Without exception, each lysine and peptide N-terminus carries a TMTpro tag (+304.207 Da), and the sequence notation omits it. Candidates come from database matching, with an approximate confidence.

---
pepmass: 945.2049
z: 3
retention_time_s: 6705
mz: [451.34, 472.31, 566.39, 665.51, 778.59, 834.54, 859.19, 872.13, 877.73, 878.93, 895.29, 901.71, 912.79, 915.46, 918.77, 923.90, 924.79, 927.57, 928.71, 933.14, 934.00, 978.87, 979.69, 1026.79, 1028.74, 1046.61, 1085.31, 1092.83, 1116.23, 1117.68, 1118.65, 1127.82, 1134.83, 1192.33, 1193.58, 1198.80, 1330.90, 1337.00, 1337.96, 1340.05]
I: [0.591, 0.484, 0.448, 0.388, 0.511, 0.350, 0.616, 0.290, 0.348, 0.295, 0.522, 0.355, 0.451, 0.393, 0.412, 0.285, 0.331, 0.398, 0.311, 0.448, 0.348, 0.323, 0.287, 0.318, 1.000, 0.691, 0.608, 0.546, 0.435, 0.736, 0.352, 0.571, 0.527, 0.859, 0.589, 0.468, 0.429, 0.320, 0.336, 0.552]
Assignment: EELSALVAPAFAHTSQVLVDK
Chance of being right: 99%
Other possibilities: n/a
Formula: C116[13C]14H211N27[15N]4O38 | Calculated monoisotopic mass: 2832.5882 Da | Error: +1.6 ppm | Intensity explained: 56% | Cleavages seen: 12 of 20 | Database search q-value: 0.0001 | From protein: Multifunctional protein CAD (CAD, P27708) | Protein positions: 572-592 | Taxon: Homo sapiens
Ion assignments:
y1	451.34
y2	566.39
y3	665.51
y4	778.59
b5	834.54
y13^2+	859.19
y5	877.73
b15^2+	915.46
b16^2+	978.87
b17^2+	1028.74
b7	1046.61
b18^2+	1085.31
y7	1092.83
b8	1117.68
b8 isotope	1118.65
b19^2+	1134.83
b20^2+	1192.33
y8	1193.58
y9	1330.90

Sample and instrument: The sample derives from Homo sapiens. The sample: strain: HEK293T; material: cultured cells; extract: AHA-labelled newly synthesized proteins, streptavidin enrichment. The digest was prepared with trypsin. Acquired on Orbitrap Fusion Lumos with CID. MS2 resolution: low (0.5 m/z tolerance).